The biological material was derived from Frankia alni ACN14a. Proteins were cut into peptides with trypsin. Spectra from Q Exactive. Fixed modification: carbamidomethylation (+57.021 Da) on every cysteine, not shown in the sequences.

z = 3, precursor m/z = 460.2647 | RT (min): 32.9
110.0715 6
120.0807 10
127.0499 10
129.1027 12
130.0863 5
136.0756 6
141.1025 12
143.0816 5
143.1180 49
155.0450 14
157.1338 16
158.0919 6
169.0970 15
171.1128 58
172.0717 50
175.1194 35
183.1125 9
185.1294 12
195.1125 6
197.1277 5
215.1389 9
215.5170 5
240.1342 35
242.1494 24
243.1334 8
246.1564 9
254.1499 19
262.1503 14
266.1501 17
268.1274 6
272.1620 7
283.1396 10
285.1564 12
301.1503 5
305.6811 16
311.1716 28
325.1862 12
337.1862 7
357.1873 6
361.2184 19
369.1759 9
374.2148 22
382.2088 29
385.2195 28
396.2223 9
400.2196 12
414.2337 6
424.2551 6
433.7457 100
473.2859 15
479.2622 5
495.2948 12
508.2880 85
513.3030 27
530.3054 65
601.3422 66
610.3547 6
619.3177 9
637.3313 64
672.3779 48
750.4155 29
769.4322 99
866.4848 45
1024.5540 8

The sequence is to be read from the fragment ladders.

The 3+ precursor ion, m/z 460.2647, has neutral mass 1377.772 Da.

With water plus a proton (19.018) as the starting point, the y ladder from the C-terminus reads:
y1 175.1194: +156.1016 = R
y2 246.1564: +71.0370 = A
y3 374.2148: +128.0584 = Q
y4 473.2859: +99.0711 = V
y5 530.3054: +57.0195 = G
y6 601.3422: +71.0368 = A
y7 672.3779: +71.0357 = A
y8 769.4322: +97.0543 = P
y9 866.4848: +97.0526 = P
y11 1024.5540: +158.0692 = possibly A + S, or G + T (order not shown)
Step from the last y ion to MH+: 354.23 = an unresolved gap

Beginning at a proton (1.007), read the b ions from the N-terminus:
b2 171.1128: +170.1055 = possibly A + V, or G + L/I (order not shown)
b3 242.1494: +71.0366 = A
b? 513.3030: +271.1536 = an unresolved gap
b? 610.3547: +97.0517 = P

From b 242.1494, y 1024.5540 and the neutral mass: 113.08 = L/I

From these steps alone: <170.1055>AL<158.0692>PPAAGVQAR. I and L are not distinguished.

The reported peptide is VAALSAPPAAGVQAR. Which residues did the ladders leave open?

170.1055: VA, 170.106 by calculation
158.0692: SA, 158.069 by calculation
Total: 1377.773 Da calculated, 1377.772 Da from the precursor.

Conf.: 99%
Peak labels:
433.7457: y9++
769.4322: y8+
601.3422: y6+
530.3054: y5+
171.1128: b2+
143.1180: a2+
672.3779: y7+
866.4848: y9+
240.1342: internal PAA
175.1194: y1+
385.2195: y8++
513.3030: b6+
242.1494: b3+
374.2148: y3+
254.1499: internal ALS-H2O
266.1501: internal APP
157.1338: internal AL-CO
473.2859: y4+
169.0970: internal AP
141.1025: internal AP-CO
495.2948: b6-H2O+
185.1294: internal AL
285.1564: internal GVQ
246.1564: y2+
396.2223: internal PAAGV
1024.5540: y11+
337.1862: internal APPA
272.1620: internal ALS
195.1125: internal PP
424.2551: b5-H2O+
357.1873: y3-NH3+
158.0919: y1-NH3+
610.3547: b7+
143.0816: internal AA